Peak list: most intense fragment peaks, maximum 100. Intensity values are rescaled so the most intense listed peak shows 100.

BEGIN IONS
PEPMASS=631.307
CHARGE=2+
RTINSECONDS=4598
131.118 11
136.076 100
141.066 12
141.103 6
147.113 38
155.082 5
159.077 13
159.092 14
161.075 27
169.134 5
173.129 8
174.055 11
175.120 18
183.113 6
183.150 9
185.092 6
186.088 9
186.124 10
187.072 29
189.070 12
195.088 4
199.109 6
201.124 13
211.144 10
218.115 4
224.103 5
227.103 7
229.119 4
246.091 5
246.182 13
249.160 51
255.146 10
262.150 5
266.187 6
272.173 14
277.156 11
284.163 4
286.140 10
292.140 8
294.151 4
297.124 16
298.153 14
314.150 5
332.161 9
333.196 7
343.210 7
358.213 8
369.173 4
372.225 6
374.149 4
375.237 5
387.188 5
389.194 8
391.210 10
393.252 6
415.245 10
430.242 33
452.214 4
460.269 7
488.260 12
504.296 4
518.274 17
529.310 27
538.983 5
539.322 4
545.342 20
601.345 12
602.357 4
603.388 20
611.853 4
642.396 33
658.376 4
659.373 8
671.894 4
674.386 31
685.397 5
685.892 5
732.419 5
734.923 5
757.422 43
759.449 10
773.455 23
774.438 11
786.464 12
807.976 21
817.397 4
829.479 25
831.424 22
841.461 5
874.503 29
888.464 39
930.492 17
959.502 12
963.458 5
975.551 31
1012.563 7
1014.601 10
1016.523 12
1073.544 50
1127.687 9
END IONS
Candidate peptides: {"GMGGAMDLVSAPR": "confident"}
PTMs: none | Matched intensity: 26% | Backbone bonds with an ion: 11 of 12 | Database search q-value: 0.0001 | Source protein: Succinyl-CoA:3-ketoacid-coenzyme A transferase (A0A8R2C940) | Protein positions: 412-424 | Protein's organism: Bombyx mori | Measured neutral mass: 1260.599 Da
Ion assignments: 161.075 a2, 175.120 y1, 186.088 internal GGA, 189.070 b2, 246.091 b3, 255.146 y2-NH3, 272.173 y2, 343.210 y3, 374.149 b5, 430.242 y4, 529.310 y5, 642.396 y6, 757.422 y7, 888.464 y8, 959.502 y9, 1016.523 y10, 1073.544 y11

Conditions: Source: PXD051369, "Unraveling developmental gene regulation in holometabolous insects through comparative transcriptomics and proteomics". Sample from Bombyx mori. The sample: material: whole animal; time: egg, freshly laid (white); stage: egg. The enzyme used for digestion was trypsin. The spectra come from Orbitrap Exploris 480, and fragmentation was by HCD.